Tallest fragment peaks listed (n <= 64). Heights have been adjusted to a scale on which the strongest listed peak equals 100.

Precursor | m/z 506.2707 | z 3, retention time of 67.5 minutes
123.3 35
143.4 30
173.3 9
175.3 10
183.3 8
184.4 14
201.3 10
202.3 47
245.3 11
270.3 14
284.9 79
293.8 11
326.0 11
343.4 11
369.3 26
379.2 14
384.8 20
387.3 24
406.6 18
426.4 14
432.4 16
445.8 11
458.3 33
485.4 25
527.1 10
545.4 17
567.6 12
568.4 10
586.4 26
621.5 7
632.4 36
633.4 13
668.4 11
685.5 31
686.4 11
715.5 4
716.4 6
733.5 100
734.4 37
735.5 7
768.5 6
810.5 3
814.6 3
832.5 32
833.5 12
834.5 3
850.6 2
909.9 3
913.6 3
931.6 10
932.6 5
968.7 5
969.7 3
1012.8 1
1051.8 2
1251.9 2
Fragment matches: 733.5: y6, 734.4: y6 isotope, 632.4: y5, 458.3: b5, 832.5: y7, 685.5: b7, 586.4: b6, 369.3: b4-H2O, 387.3: b4, 545.4: y4, 432.4: y3, 633.4: y5 isotope, 833.5: y7 isotope, 686.4: b7 isotope, 343.4: b7^2, 293.8: b6^2, 175.3: y1, 201.3: b2, 931.6: y8, 173.3: a2, 183.3: b2-H2O, 716.4: y6-NH3, 932.6: y8 isotope, 715.5: y6-H2O, 814.6: y7-H2O, 913.6: y8-H2O
Top hit: [Acetyl]-ASSVAQVVTSLQER, probable, 85%; anything else, unlikely, 15%
Share of listed intensity explained: 54%; Backbone bonds with an ion: 10 of 13; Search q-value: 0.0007; Organism: Arabidopsis thaliana; Precursor neutral mass: 1515.790 Da

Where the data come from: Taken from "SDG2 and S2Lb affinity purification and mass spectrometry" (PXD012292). Source organism: Arabidopsis thaliana. Sample conditions: material: seedlings; time: 10 days old. Protease: trypsin. Spectra were acquired on Orbitrap Fusion. Low-resolution MS/MS; allow 0.5 m/z on fragment masses.